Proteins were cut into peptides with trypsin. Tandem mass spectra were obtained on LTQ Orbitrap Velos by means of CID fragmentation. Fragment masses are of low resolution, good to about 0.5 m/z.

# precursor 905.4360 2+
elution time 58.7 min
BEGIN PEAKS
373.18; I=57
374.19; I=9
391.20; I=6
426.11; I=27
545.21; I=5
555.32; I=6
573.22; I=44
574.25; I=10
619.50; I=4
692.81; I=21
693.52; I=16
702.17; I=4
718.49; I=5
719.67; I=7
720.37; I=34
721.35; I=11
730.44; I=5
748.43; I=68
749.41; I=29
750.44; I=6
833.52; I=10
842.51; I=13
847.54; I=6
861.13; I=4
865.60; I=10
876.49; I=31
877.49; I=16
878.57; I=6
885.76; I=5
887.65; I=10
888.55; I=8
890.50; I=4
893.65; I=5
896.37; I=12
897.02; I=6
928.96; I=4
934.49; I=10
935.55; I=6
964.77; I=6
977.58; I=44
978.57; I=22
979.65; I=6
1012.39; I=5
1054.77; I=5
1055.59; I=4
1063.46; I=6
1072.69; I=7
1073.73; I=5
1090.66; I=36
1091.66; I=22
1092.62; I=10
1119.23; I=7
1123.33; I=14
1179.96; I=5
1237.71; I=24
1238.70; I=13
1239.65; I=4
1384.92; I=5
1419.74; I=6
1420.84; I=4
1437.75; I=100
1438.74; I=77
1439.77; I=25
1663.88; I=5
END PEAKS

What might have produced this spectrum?
(pyro)-QAGGEFFLTKPYDPEK (secure)

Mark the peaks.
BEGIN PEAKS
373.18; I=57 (y3+)
374.19; I=9 (y3+ isotope)
391.20; I=6 (n/a)
426.11; I=27 (b5+)
545.21; I=5 (a6+)
555.32; I=6 (b6-H2O+)
573.22; I=44 (b6+)
574.25; I=10 (b6+ isotope)
619.50; I=4 (y10++)
692.81; I=21 (y11++)
693.52; I=16 (n/a)
702.17; I=4 (n/a)
718.49; I=5 (n/a)
719.67; I=7 (n/a)
720.37; I=34 (b7+)
721.35; I=11 (b7+ isotope)
730.44; I=5 (y6-H2O+)
748.43; I=68 (y6+)
749.41; I=29 (y6+ isotope)
750.44; I=6 (n/a)
833.52; I=10 (b8+)
842.51; I=13 (n/a)
847.54; I=6 (n/a)
861.13; I=4 (n/a)
865.60; I=10 (n/a)
876.49; I=31 (y7+)
877.49; I=16 (y7+ isotope)
878.57; I=6 (n/a)
885.76; I=5 (n/a)
887.65; I=10 (n/a)
888.55; I=8 (n/a)
890.50; I=4 (n/a)
893.65; I=5 (n/a)
896.37; I=12 (prec-H2O++)
897.02; I=6 (n/a)
928.96; I=4 (n/a)
934.49; I=10 (b9+)
935.55; I=6 (b9+ isotope)
964.77; I=6 (n/a)
977.58; I=44 (y8+)
978.57; I=22 (y8+ isotope)
979.65; I=6 (n/a)
1012.39; I=5 (n/a)
1054.77; I=5 (n/a)
1055.59; I=4 (n/a)
1063.46; I=6 (n/a)
1072.69; I=7 (y9-H2O+)
1073.73; I=5 (y9-H2O+ isotope)
1090.66; I=36 (y9+)
1091.66; I=22 (y9+ isotope)
1092.62; I=10 (n/a)
1119.23; I=7 (n/a)
1123.33; I=14 (n/a)
1179.96; I=5 (n/a)
1237.71; I=24 (y10+)
1238.70; I=13 (y10+ isotope)
1239.65; I=4 (n/a)
1384.92; I=5 (y11+)
1419.74; I=6 (b13-H2O+)
1420.84; I=4 (n/a)
1437.75; I=100 (b13+)
1438.74; I=77 (b13+ isotope)
1439.77; I=25 (n/a)
1663.88; I=5 (b15+)
END PEAKS

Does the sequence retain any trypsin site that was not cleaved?
None.